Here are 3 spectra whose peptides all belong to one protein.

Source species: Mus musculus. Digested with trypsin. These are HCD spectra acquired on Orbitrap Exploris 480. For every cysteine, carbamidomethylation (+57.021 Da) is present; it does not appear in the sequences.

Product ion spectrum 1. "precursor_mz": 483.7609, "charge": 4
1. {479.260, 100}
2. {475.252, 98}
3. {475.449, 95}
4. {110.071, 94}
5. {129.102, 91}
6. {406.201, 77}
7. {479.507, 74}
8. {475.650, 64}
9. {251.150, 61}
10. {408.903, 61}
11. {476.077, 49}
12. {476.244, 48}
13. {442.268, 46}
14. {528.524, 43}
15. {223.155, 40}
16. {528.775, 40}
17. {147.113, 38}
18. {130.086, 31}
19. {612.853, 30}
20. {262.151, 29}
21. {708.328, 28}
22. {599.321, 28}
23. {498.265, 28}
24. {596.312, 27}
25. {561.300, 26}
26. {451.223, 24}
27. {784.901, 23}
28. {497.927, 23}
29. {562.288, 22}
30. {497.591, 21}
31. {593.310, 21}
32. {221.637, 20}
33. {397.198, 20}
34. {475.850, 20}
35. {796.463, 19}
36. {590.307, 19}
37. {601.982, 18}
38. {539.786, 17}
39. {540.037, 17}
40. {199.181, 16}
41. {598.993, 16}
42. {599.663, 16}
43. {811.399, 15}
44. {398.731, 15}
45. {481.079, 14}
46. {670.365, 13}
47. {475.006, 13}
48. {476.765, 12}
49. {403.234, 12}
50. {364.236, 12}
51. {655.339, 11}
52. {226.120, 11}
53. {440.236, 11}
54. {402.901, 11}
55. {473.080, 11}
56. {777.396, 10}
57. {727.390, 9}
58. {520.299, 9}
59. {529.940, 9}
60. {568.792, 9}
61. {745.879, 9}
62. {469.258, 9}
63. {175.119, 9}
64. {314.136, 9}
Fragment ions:
* 147.113 = y(1) +K
* 442.268 = y(4) +PPT
* 221.637 = y(4)^2
* 796.463 = y(7) +PEK
* 398.731 = y(7)^2
* 520.299 = y(9)^2 +DK
* 612.853 = y(11)^2 +GK
* 408.903 = y(11)^3
* 670.365 = y(12)^2 +D
* 727.390 = y(13)^2 +N
* 784.901 = y(14)^2 +D
* 561.300 = y(15)^3 +L
* 598.993 = y(16)^3 +L
* 251.150 = b(2) +HL
* 364.236 = b(3) +L
* 479.260 = b(4) +D
* 593.310 = b(5) +N
* 708.328 = b(6) +D
* 568.792 = b(10)^2
* 745.879 = b(13)^2 +PEK
* 497.591 = b(13)^3
* 529.940 = b(14)^3 +P
* 562.288 = b(15)^3 +P
* 129.102 = y(1)-H2O
* 130.086 = y(1)-NH3
* 223.155 = a(2)
* 479.507 = p-NH3^4
* 110.071 = immonium H
* 497.927 = b(13)^3 isotope
* 498.265 = b(13)^3 2nd isotope
Sequence: HLLDNDGKDKPEKPPTK
Confidence in the match: 99%

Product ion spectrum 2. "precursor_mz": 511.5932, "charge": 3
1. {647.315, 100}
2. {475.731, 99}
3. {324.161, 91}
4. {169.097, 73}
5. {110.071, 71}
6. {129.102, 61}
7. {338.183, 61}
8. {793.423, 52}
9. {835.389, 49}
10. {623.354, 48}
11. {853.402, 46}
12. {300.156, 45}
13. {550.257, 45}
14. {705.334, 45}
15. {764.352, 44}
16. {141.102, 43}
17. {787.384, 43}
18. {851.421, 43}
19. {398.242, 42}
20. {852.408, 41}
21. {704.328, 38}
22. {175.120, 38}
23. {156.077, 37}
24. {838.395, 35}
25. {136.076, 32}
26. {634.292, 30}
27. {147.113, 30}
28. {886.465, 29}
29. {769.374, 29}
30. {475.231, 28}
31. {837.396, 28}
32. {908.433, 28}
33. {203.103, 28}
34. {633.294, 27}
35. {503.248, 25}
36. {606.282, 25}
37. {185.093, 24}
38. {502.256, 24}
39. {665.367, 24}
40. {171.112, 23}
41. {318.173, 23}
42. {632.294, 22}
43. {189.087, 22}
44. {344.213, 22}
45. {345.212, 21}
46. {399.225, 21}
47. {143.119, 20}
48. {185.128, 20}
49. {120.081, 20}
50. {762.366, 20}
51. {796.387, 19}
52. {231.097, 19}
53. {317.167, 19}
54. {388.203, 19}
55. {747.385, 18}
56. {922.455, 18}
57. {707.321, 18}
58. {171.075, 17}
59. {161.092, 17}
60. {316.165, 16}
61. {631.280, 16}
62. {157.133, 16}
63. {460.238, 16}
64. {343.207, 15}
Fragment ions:
* 175.120 = y(1) +R
* 338.183 = y(2) +Y
* 550.257 = y(4) +PD
* 647.315 = y(5) +P
* 324.161 = y(5)^2
* 171.112 = b(2) +LG
* 300.156 = b(3) +E
* 787.384 = b(7)
* 769.374 = b(7)-H2O
* 143.119 = a(2)
* 136.076 = immonium Y
Sequence: LGEKEETVPPDYR
Confidence in the match: 99%

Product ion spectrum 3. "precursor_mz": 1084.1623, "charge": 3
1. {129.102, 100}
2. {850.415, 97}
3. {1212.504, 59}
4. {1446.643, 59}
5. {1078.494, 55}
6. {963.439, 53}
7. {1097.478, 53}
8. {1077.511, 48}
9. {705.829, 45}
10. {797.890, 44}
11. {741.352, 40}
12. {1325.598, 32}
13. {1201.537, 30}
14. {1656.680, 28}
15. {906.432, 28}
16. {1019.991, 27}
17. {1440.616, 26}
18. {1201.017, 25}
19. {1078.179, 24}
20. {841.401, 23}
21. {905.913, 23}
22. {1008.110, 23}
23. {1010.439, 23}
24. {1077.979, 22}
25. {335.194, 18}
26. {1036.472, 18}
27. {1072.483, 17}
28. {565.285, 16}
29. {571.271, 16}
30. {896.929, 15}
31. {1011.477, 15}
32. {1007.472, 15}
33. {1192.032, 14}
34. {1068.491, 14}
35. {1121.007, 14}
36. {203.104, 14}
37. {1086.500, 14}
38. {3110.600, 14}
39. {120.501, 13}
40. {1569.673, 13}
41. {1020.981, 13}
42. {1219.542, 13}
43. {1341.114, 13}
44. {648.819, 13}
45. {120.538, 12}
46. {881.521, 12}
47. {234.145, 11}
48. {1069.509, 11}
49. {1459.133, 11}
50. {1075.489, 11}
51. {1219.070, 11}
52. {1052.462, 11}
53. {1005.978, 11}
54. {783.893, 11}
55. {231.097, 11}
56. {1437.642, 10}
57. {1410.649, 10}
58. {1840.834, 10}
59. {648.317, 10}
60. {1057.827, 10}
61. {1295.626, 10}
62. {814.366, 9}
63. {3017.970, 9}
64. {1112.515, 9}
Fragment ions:
* 234.145 = y(2) +SK
* 335.194 = y(3) +T
* 565.285 = y(5) +TE
* 850.415 = y(8) +PST
* 1010.439 = y(9) +C
* 1097.478 = y(10) +S
* 1212.504 = y(11) +D
* 1325.598 = y(12) +L
* 1440.616 = y(13) +D
* 1569.673 = y(14) +E
* 1656.680 = y(15) +S
* 1840.834 = y(17) +AL
* 1219.070 = y(22)^2
* 1446.643 = y(26)^2
* 231.097 = b(2) +TE
* 571.271 = b(5) +KPD
* 814.366 = b(7) +QD
* 1295.626 = b(11)
* 648.317 = b(11)^2
* 1410.649 = b(12) +D
* 705.829 = b(12)^2
* 741.352 = b(13)^2 +A
* 797.890 = b(14)^2 +L
* 841.401 = b(15)^2 +S
* 905.913 = b(16)^2 +E
* 963.439 = b(17)^2 +D
* 1019.991 = b(18)^2 +L
* 1077.511 = b(19)^2 +D
* 1121.007 = b(20)^2 +S
* 1201.017 = b(21)^2 +C
* 129.102 = y(1)-H2O
* 1437.642 = y(26)-H2O^2
* 896.929 = b(16)-H2O^2
* 1011.477 = b(18)-NH3^2
* 1068.491 = b(19)-H2O^2
* 1112.515 = b(20)-NH3^2
* 1192.032 = b(21)-H2O^2
* 203.104 = a(2)
* 1078.494 = p-NH3^3
* 648.819 = b(11)^2 isotope
Sequence: TEKPDQDRDPIDALSEDLDSCPSTTETSK
Confidence in the match: 99%

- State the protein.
  Calpastatin (Cast, P51125).

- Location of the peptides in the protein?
  LGEKEETVPPDYR (548-560), HLLDNDGKDKPEKPPTK (698-714), TEKPDQDRDPIDALSEDLDSCPSTTETSK (716-744).

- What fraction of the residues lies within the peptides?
  59 of 788 residues; coverage 7%.